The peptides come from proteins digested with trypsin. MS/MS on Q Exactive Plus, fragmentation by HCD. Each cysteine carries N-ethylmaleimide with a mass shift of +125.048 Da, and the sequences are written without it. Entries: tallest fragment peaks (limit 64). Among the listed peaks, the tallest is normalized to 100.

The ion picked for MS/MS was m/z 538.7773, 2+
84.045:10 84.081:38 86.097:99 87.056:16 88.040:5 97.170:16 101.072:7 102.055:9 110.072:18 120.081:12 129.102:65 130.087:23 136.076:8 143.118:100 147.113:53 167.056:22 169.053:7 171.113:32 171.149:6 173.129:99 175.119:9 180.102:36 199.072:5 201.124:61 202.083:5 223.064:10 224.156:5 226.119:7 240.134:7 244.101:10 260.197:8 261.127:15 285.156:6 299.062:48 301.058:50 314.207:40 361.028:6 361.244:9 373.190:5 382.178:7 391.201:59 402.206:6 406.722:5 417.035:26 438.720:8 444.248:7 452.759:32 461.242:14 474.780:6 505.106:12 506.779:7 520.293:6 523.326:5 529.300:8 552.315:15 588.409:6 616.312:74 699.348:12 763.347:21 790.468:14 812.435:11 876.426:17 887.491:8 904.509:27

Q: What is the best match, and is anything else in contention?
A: SLLM[Oxidation]PQPM[Oxidation]K
ID confidence: 99%

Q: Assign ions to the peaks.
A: y1 147.113; y3 391.201; y5 616.312; y6 763.347; y6++ 382.178; y7 876.426; y7++ 438.720; b2 201.124; b3 314.207; b4 461.242; y1-H2O 129.102; y1-NH3 130.087; y3-H2O 373.190; y5-CH4SO 552.315; y6-CH4SO 699.348; y7-CH4SO 812.435; y7-CH4SO++ 406.722; a2 173.129; parent-CH4SO++ 506.779; int. PQ 226.119; int. LM[Oxidation] 261.127; immonium Q-NH3 84.045; immonium K-NH3 84.081; immonium L/I 86.097; immonium Q 101.072

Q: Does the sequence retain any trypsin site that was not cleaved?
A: No missed cleavages.

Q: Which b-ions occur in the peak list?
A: b2, b3 and b4.

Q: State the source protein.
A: Eukaryotic translation initiation factor 5B (eIF5B, Q9NJH7), residues 827 to 835; number of other genes with the same peptide: 2.